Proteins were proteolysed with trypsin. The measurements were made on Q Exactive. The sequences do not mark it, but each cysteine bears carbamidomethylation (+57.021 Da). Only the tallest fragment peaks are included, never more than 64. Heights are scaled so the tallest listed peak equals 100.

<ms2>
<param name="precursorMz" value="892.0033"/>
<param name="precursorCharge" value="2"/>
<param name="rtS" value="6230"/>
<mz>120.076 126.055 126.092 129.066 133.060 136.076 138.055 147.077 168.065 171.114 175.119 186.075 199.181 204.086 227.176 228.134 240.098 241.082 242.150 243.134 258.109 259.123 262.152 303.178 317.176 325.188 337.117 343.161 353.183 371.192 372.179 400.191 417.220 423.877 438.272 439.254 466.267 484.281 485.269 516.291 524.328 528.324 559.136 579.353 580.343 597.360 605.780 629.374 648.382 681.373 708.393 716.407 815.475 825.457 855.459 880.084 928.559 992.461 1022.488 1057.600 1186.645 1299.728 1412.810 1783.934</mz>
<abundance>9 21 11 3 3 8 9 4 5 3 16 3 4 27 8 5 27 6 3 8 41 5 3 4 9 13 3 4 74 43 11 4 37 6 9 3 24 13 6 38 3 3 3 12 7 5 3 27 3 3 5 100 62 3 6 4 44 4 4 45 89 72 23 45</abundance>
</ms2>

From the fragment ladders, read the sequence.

From precursor m/z 892.0033 and charge 2+, the neutral mass comes to 1781.992 Da.

We read the y series from the C-terminus, starting from water plus a proton (19.018):
y1 175.119: +156.101 = R
y2 303.178: +128.059 = Q
y3 417.220: +114.042 = N
y4 516.291: +99.071 = V
y5 629.374: +113.083 = L/I
y6 716.407: +87.033 = S
y7 815.475: +99.068 = V
y8 928.559: +113.084 = L/I
y9 1057.600: +129.041 = E
y10 1186.645: +129.045 = E
y11 1299.728: +113.083 = L/I
y12 1412.810: +113.082 = L/I
From the final y ion to the full peptide (MH+): 370.19 = a gap that this step does not resolve

b series read N-terminus first; origin at a proton (1.007):
b2 258.109: +257.102 = a mass that would fit A + W, or C(+57.02) + P, or E + Q
b3 371.192: +113.083 = L/I
b4 484.281: +113.089 = L/I
b5 597.360: +113.079 = L/I

Partial sequence: (257.102 Da)LLLEELVSLVNQR. Any L could be I.

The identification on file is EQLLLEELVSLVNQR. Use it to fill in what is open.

Gap 257.102 -> EQ (257.101)
Its calculated mass is 1781.989 Da, and the precursor gives 1781.992.

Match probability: 0.99
Ions assigned: 175.119 y1, 303.178 y2, 417.220 y3, 516.291 y4, 629.374 y5, 716.407 y6, 815.475 y7, 928.559 y8, 1057.600 y9, 1186.645 y10, 1299.728 y11, 1412.810 y12, 258.109 b2, 371.192 b3, 484.281 b4, 597.360 b5, 400.191 y3-NH3, 240.098 b2-H2O, 241.082 b2-NH3, 353.183 b3-H2O, 466.267 b4-H2O, 579.353 b5-H2O, 708.393 b6-H2O, 199.181 LL-CO internal, 227.176 LL internal, 242.150 QL internal, 243.134 LE internal, 372.179 LEE internal